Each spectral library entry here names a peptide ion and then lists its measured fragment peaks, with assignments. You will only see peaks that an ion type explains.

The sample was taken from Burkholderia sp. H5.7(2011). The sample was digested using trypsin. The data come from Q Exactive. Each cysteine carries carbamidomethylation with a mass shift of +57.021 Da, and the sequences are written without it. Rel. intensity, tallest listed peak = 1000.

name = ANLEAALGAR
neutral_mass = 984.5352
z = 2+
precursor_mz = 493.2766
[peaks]
[84.045,41] Imm-E-H2O, [86.097,567] Imm-L/I, [87.056,39] Imm-N, [102.055,60] Imm-E
[158.092,130] a(2), [169.061,238] b(2)-NH3, [175.119,190] y(1), [186.088,992] b(2)
[200.140,102] internal NL-CO, [215.139,105] internal LE-CO, [228.134,73] internal NL, [243.134,127] internal LE
[282.144,41] b(3)-NH3, [286.151,69] y(3)-NH3, [299.172,153] b(3), [303.178,217] y(3)
[314.171,42] internal LEA, [399.236,43] y(4)-NH3, [411.188,62] b(4)-NH3, [416.262,211] y(4)
[487.299,383] y(5), [558.336,1000] y(6), [669.367,84] y(7)-H2O, [687.379,747] y(7)
[800.463,387] y(8)
//
Est. probability: 99%

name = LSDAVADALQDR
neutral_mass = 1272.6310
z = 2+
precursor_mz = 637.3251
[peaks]
[101.071,72] Imm-Q, [143.118,103] internal AV-CO, [171.113,44] internal AV, [173.128,58] a(2)
[175.118,187] y(1), [201.122,60] b(2), [274.103,158] internal SDA, [298.139,113] b(3)-H2O
[316.148,241] b(3), [373.171,67] internal SDAV, [387.186,225] b(4), [788.389,1000] y(7)
[887.459,297] y(8), [958.493,114] y(9), [1073.513,118] y(10), [1160.537,59] y(11)
//
Est. probability: 99%

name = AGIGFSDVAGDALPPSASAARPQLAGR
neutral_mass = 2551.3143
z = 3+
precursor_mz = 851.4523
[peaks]
[175.120,50] y(1), [299.172,64] b(4), [648.305,62] b(7), [681.370,137] y(14)-NH3(2+)
[689.883,831] y(14)(2+), [729.354,53] b(8)-H2O, [746.427,188] y(15)(2+), [781.944,562] y(16)(2+)
[839.460,169] y(17)(2+), [867.967,836] y(18)(2+), [903.487,1000] y(19)(2+), [953.023,272] y(20)(2+)
[1010.536,248] y(21)(2+), [1054.053,418] y(22)(2+), [1127.583,96] y(23)(2+), [1156.104,132] y(24)(2+)
[1361.737,55] y(14)-NH3
//
Est. probability: 99%

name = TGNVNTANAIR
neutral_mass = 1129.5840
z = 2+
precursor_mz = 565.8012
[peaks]
[86.097,108] Imm-L/I, [87.056,369] Imm-N, [131.082,84] a(2), [159.077,191] b(2)
[172.073,54] internal GN, [175.119,243] y(1), [186.124,153] internal NV-CO, [214.119,80] internal NV
[216.099,43] internal NT, [273.120,519] b(3), [288.203,111] y(2), [344.193,115] a(4)
[359.239,52] y(3), [372.188,91] b(4), [473.285,117] y(4), [544.321,304] y(5)
[645.368,383] y(6), [741.401,102] y(7)-H2O, [742.389,141] y(7)-NH3, [759.412,1000] y(7)
[841.456,41] y(8)-NH3, [858.481,254] y(8), [972.520,64] y(9)
//
Est. probability: 99%

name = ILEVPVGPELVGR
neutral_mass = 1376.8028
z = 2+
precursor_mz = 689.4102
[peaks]
[102.055,19] Imm-E, [169.134,72] internal VP-CO, [175.119,40] y(1), [197.128,58] internal VP
[199.181,276] a(2), [201.124,46] internal EV-CO, [227.176,403] b(2), [229.118,26] internal EV
[232.140,18] y(2), [243.134,69] internal LE, [254.150,15] internal PVG, [328.223,20] a(3)
[342.203,48] internal LEV, [356.218,394] b(3), [427.291,41] a(4), [444.296,20] y(4)
[455.288,34] b(4), [462.270,126] y(9)(2+), [511.805,22] y(10)(2+), [670.391,50] y(6)
[727.410,178] y(7), [826.480,54] y(8), [906.514,27] y(9)-NH3, [923.533,1000] y(9)
[1022.602,73] y(10), [1133.626,17] y(11)-H2O, [1151.645,103] y(11)
//
Est. probability: 99%